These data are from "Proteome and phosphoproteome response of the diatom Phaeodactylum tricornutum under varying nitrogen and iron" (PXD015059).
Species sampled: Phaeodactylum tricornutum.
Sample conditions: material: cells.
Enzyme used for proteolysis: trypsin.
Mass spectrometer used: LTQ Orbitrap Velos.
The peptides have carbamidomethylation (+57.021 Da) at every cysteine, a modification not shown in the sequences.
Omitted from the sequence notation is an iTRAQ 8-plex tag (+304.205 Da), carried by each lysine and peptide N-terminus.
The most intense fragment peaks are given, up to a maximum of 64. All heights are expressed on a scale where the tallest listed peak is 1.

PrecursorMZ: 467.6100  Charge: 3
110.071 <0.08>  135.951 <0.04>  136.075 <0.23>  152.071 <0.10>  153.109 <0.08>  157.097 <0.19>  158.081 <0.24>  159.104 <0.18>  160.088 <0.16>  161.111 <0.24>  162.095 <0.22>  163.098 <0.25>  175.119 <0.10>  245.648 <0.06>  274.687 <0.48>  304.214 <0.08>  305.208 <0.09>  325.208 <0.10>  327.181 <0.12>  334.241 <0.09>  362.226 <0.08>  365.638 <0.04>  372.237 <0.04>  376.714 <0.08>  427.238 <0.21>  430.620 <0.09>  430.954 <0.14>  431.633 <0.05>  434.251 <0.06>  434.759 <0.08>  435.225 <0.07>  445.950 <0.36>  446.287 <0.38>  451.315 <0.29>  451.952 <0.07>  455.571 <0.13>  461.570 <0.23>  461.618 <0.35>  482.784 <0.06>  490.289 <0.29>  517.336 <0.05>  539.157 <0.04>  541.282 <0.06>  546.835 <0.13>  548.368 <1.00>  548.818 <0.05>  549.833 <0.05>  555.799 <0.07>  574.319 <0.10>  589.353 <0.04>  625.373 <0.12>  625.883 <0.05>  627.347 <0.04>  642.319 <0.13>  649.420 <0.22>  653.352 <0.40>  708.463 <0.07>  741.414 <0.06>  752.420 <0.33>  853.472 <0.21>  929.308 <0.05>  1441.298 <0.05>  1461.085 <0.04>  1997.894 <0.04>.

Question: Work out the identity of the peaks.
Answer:
* 136.075 = imm(Y)
* 274.687 = y_2^2
* 305.208 = intact tag
* 325.208 = y_3^2
* 451.315 = y_1
* 482.784 = y_6-H2O^2
* 490.289 = b_2
* 548.368 = y_2
* 649.420 = y_3
* 653.352 = b_3
* 752.420 = b_4
* 853.472 = b_5

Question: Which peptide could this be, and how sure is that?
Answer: NAYVTPK
Assignment confidence: fairly high, 90%

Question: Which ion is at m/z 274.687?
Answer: Ion: y_2^2. m/z: 274.687. Corresponds to the last 2 residues (PK), charge 2+.